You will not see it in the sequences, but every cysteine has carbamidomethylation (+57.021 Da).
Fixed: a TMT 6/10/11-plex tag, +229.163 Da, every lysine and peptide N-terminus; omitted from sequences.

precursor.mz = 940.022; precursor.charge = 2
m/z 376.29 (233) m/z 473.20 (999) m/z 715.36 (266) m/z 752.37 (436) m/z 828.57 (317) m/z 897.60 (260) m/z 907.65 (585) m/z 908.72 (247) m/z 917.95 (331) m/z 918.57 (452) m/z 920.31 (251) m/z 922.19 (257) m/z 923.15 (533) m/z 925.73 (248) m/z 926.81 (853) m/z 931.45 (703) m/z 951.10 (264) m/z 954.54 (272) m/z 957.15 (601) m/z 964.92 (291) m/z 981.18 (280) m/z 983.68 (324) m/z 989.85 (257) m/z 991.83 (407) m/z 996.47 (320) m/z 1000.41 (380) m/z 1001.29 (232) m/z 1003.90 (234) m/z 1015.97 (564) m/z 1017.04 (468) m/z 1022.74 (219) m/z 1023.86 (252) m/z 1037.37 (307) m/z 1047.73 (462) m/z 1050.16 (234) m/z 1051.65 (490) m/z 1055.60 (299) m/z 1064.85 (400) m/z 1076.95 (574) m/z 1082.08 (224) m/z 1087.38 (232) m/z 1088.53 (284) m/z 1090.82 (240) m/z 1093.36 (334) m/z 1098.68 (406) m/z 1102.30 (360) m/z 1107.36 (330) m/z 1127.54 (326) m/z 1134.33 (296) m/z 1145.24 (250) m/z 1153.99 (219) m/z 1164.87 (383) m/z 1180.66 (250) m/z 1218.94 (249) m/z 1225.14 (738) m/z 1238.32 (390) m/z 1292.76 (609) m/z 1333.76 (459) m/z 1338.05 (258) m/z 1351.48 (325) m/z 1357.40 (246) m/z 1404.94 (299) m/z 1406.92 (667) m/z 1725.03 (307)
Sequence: NMYNWLLQNPK
Est. probability: 0.99
Modifications: only the fixed ones | Elemental formula: C81[13C]8H137N19[15N]2O21S | Cleavages seen: 7 of 10 | Source protein: Auxilin (DNAJC6, O75061) | Neutral mass: 1878.029 Da
Annotation:
m/z 376.29 (233) [y1] m/z 473.20 (999) [y2] m/z 715.36 (266) [y4] m/z 752.37 (436) [b4] m/z 828.57 (317) [y5] m/z 897.60 (260) [?] m/z 907.65 (585) [?] m/z 908.72 (247) [?] m/z 917.95 (331) [?] m/z 918.57 (452) [?] m/z 920.31 (251) [?] m/z 922.19 (257) [?] m/z 923.15 (533) [?] m/z 925.73 (248) [?] m/z 926.81 (853) [?] m/z 931.45 (703) [parent-H2O^2] m/z 951.10 (264) [?] m/z 954.54 (272) [?] m/z 957.15 (601) [?] m/z 964.92 (291) [?] m/z 981.18 (280) [?] m/z 983.68 (324) [?] m/z 989.85 (257) [?] m/z 991.83 (407) [?] m/z 996.47 (320) [?] m/z 1000.41 (380) [?] m/z 1001.29 (232) [?] m/z 1003.90 (234) [?] m/z 1015.97 (564) [?] m/z 1017.04 (468) [?] m/z 1022.74 (219) [?] m/z 1023.86 (252) [?] m/z 1037.37 (307) [?] m/z 1047.73 (462) [?] m/z 1050.16 (234) [?] m/z 1051.65 (490) [b6] m/z 1055.60 (299) [?] m/z 1064.85 (400) [?] m/z 1076.95 (574) [?] m/z 1082.08 (224) [?] m/z 1087.38 (232) [?] m/z 1088.53 (284) [?] m/z 1090.82 (240) [?] m/z 1093.36 (334) [?] m/z 1098.68 (406) [?] m/z 1102.30 (360) [?] m/z 1107.36 (330) [?] m/z 1127.54 (326) [y7] m/z 1134.33 (296) [?] m/z 1145.24 (250) [?] m/z 1153.99 (219) [?] m/z 1164.87 (383) [b7] m/z 1180.66 (250) [?] m/z 1218.94 (249) [?] m/z 1225.14 (738) [?] m/z 1238.32 (390) [?] m/z 1292.76 (609) [b8] m/z 1333.76 (459) [?] m/z 1338.05 (258) [?] m/z 1351.48 (325) [?] m/z 1357.40 (246) [?] m/z 1404.94 (299) [y9] m/z 1406.92 (667) [b9] m/z 1725.03 (307) [?]

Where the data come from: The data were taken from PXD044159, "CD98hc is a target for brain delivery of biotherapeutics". The analysed material came from Homo sapiens. Digestion of the proteins employed trypsin. Peptides were fragmented with CID and the spectra were recorded on Orbitrap Fusion. The fragment scans are low resolution (about ±0.5 m/z).